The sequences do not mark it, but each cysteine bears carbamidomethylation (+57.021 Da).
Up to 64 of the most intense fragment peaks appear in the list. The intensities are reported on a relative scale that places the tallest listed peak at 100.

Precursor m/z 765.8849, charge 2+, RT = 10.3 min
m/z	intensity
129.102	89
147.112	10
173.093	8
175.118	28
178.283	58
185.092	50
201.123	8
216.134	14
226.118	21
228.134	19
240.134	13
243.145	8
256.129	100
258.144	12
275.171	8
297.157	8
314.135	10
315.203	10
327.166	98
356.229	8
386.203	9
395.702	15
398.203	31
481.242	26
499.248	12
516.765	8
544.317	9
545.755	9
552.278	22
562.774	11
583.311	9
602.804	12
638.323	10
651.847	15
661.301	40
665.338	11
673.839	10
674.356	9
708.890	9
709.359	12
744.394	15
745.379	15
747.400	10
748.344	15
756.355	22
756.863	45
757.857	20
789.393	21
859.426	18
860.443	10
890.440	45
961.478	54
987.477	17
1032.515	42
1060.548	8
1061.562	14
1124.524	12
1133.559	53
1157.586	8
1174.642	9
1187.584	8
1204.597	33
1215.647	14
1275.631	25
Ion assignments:
ion	m/z
internal-AT	173.093
y1	175.118
b2	185.092
a3	228.134
b3	256.129
b4	327.166
b5	398.203
y11 2+	481.242
b6	499.248
y12 2+	516.765
b7-H2O	552.278
y14 2+	602.804
y15 2+	638.323
y8	661.301
y16 2+	673.839
y17 2+	709.359
y9	789.393
y10	890.440
y11	961.478
y12	1032.515
y13	1133.559
y14	1204.597
y15	1275.631
Plausible peptides:
1) [+42.0106]-AAAAATAATKGNGGGSGR (prob. 99%)
Calculated mass: 1529.7546 Da; Mass error: +0.4 ppm; Intensity explained: 54%; Backbone bonds with an ion: 11 of 17; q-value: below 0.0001; Taxon: Mus musculus; Precursor neutral mass: 1529.755 Da

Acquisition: The sample is from Mus musculus. The sample: material: chromatoid body from testis; genotype: control (Smg6 floxed, Ngn3-Cre negative); extract: DDX4 immunoprecipitation (chromatoid body isolation). The digest was prepared with trypsin. The fragmentation method was HCD, and the measurements were made on LTQ Orbitrap Elite.